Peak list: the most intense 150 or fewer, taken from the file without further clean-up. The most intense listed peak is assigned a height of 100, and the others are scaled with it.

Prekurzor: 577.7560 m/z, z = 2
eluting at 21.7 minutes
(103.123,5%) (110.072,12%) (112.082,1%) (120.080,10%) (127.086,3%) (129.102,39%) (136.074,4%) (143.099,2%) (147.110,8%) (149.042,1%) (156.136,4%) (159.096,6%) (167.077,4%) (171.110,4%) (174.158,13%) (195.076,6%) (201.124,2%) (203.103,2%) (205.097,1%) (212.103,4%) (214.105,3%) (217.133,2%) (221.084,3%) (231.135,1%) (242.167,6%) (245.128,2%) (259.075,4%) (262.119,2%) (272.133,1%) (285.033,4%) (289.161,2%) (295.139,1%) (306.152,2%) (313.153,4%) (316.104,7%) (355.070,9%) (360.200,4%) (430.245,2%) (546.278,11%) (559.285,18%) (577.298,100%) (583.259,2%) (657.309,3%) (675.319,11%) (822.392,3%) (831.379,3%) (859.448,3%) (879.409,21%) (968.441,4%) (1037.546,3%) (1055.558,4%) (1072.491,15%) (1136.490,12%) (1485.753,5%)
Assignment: QM(+15.99)GFEWANR (confident)
PTMs: oxidation on M2; Molecular formula: C50H71N15O15S; Calculated mass: 1153.4975 Da; Mass error: -0.0 ppm; Intensity explained: 18%; Backbone bonds with an ion: 6 of 8; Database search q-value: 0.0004
Fragment ions:
| m/z | ion |
|---|---|
| 120.08 | F immonium |
| 212.10 | b2-CH4SO |
| 259.08 | b2-NH3 |
| 272.13 | y2-NH3 |
| 289.16 | y2 |
| 360.20 | y3 |
| 546.28 | y4 |
| 657.31 | y5-H2O |
| 675.32 | y5 |
| 822.39 | y6 |
| 879.41 | y7 |

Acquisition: Protein cleavage by trypsin.